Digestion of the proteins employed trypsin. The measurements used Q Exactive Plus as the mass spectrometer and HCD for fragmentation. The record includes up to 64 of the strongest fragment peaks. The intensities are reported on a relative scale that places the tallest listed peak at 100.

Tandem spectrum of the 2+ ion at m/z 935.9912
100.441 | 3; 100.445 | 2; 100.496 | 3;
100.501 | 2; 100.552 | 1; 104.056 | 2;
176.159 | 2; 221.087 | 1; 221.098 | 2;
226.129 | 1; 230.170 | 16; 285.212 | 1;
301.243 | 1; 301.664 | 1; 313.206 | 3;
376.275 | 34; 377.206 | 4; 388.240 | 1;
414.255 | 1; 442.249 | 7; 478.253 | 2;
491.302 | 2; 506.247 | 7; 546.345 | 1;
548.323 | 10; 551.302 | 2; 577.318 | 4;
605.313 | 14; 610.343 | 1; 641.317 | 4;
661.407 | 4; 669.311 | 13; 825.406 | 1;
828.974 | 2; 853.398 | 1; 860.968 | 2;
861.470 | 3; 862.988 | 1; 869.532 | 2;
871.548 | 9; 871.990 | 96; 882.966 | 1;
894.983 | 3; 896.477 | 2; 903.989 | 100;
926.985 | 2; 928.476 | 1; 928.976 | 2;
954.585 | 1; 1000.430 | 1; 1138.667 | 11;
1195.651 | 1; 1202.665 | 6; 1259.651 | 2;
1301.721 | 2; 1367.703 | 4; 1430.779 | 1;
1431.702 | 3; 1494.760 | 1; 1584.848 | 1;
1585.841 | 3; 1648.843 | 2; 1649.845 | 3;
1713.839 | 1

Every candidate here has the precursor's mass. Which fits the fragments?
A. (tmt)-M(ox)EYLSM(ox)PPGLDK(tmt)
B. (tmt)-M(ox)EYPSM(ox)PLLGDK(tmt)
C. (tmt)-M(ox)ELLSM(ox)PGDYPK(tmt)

Selected: B, (tmt)-M(ox)EYPSM(ox)PLLGDK(tmt). Matching b and y ions: 8 for A, 12 for B and 4 for C.

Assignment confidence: 0.99
Annotated peaks:
903.989: prec-CH4SO(2+)
376.275: y1
230.170: cleaved tag
605.313: b3-CH4SO
669.311: b3
1138.667: y9-CH4SO
548.323: y3
871.548: y6
506.247: b2
442.249: b2-CH4SO
1202.665: y9
377.206: b1
661.407: y4
641.317: a3
1431.702: b11-CH4SO
1301.721: y10-CH4SO
491.302: y2
1259.651: b9-CH4SO
926.985: prec-H2O(2+)
478.253: a2
853.398: b5
1000.430: b6
954.585: y7-CH4SO
825.406: a5
1494.760: y11
1430.779: y11-CH4SO